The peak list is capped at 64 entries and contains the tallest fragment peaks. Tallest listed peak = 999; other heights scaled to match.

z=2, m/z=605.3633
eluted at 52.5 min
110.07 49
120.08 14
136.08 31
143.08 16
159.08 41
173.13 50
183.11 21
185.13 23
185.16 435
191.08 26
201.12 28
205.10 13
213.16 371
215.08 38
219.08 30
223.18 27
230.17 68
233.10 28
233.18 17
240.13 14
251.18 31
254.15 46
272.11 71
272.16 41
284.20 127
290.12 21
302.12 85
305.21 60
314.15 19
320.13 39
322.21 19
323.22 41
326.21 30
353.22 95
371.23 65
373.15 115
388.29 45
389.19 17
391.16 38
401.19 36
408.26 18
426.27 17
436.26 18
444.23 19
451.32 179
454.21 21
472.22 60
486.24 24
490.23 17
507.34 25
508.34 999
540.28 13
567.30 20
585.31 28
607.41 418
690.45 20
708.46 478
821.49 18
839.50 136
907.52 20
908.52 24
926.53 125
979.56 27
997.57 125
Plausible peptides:
* VIASMTVGK(+304.21) [99%]
PTMs: a TMTpro tag on K9; Chemical formula: C47[13C]7H97N11[15N]2O15S; Precursor error: -0.2 ppm; Matched intensity: 84%; Bond coverage: 7 of 8; Taxon: Rattus norvegicus; Measured neutral mass: 1208.712 Da
Explained peaks: {"internal AS": 159.08, "internal TV-CO": 173.13, "internal TV-H2O": 183.11, "internal IA": 185.13, "a2": 185.16, "internal SM-CO": 191.08, "internal TV": 201.12, "internal MT-CO": 205.10, "b2": 213.16, "internal MT-H2O": 215.08, "internal SM": 219.08, "internal MT": 233.10, "internal IAS-H2O": 254.15, "internal ASM-H2O": 272.11, "internal IAS": 272.16, "b3": 284.20, "internal ASM": 290.12, "internal SMT-H2O": 302.12, "cleaved tag": 305.21, "internal SMT": 320.13, "b4-H2O": 353.22, "b4": 371.23, "internal MTVG": 389.19, "internal ASMT": 391.16, "y1": 451.32, "y2": 508.34, "b6-H2O": 585.31, "y3": 607.41, "y4-H2O": 690.45, "y4": 708.46, "y5-H2O": 821.49, "y5": 839.50, "y6-H2O": 908.52, "y6": 926.53, "y7-H2O": 979.56, "y7": 997.57}

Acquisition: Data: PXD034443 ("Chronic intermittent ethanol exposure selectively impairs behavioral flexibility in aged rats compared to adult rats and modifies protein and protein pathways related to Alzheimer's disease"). The sample was prepared from Rattus norvegicus. Experimental condition: material: hippocampus; time: young adult (8 weeks old at start); tmt mix: ethanol gavage and water gavage rats; fraction: 9. Peptides were generated by digestion with trypsin. Measured on Q Exactive HF.